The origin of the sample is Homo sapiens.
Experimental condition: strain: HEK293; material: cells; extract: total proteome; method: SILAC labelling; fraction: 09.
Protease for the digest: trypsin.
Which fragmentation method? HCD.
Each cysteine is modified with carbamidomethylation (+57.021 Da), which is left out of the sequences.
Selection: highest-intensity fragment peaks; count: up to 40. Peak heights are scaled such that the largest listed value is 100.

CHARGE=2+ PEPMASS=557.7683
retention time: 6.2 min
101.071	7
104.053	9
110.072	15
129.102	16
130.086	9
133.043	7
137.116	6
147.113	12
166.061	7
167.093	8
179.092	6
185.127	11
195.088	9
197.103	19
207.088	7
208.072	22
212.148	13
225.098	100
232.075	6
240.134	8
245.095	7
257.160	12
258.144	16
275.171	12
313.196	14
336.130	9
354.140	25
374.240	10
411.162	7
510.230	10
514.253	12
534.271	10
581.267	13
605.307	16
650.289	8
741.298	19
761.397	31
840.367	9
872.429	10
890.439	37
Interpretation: SHEGVACVQK
Confidence: near certain
Other contenders: none close
PTMs: only the fixed ones
Formula: C45H75N15O16S
Calculated mass: 1113.5237 Da
Precursor error: -1.5 ppm
Bonds covered: 9 of 9
Peak labels: 147.113: y1 | 275.171: y2 | 374.240: y3 | 534.271: y4 | 605.307: y5 | 761.397: y7 | 890.439: y8 | 514.253: y9²⁺ | 225.098: b2 | 354.140: b3 | 411.162: b4 | 510.230: b5 | 581.267: b6 | 741.298: b7 | 840.367: b8 | 129.102: y1-H2O | 130.086: y1-NH3 | 257.160: y2-H2O | 258.144: y2-NH3 | 872.429: y8-H2O | 207.088: b2-H2O | 336.130: b3-H2O | 197.103: a2 | 232.075: internal AC | 101.071: imm. Q | 110.072: imm. H | 133.043: imm. C(cam)